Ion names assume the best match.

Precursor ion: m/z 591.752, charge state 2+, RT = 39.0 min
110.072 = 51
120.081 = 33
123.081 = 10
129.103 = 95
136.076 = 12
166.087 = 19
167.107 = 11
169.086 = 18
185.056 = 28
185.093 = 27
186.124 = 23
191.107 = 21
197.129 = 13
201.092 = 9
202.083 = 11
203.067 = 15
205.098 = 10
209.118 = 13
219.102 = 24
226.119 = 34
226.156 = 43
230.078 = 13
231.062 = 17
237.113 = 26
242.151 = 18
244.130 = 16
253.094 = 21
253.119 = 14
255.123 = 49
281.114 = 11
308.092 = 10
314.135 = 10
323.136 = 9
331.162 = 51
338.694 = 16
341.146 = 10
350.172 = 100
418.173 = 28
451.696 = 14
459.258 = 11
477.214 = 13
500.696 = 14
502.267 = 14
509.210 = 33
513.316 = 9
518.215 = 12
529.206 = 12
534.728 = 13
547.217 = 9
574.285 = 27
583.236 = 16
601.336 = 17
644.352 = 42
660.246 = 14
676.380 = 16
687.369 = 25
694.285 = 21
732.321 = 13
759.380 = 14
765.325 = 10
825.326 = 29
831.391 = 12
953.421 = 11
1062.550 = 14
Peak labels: 110.072 is imm H; 120.081 is imm F; 166.087 is y_1; 202.083 is a_2; 230.078 is b_2; 281.114 is y_2; 341.146 is b_3-17; 418.173 is y_3; 451.696 is b_7^2+; 477.214 is y_7^2+; 500.696 is b_8-17^2+; 509.210 is b_8^2+; 529.206 is y_4-18; 534.728 is y_8^2+; 547.217 is y_4; 583.236 is precursor-17^2+; 694.285 is y_5; 765.325 is b_6; 825.326 is y_6; 953.421 is y_7
Potential peptides: {"NDKMFEHDF": "almost certain"}
Modifications: none
Monoisotopic mass: 1181.4812 Da
Explained intensity: 27%
Backbone bonds with an ion: 8 of 8
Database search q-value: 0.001
Protein: Versican core protein (Vcan, Q62059)
Protein positions: 3191-3199
Protein's organism: Mus musculus
Measured neutral mass: 1181.489 Da
Stretches of unproven order: none

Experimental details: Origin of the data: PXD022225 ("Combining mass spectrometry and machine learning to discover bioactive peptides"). The sample was obtained from Mus musculus. Conditions of this sample: material: brain; strain: C57BL/KS; genotype: Lepr db/+; health: lean control; time: age 15 weeks. Protease treatment was omitted before the peptides were measured. These are HCD spectra.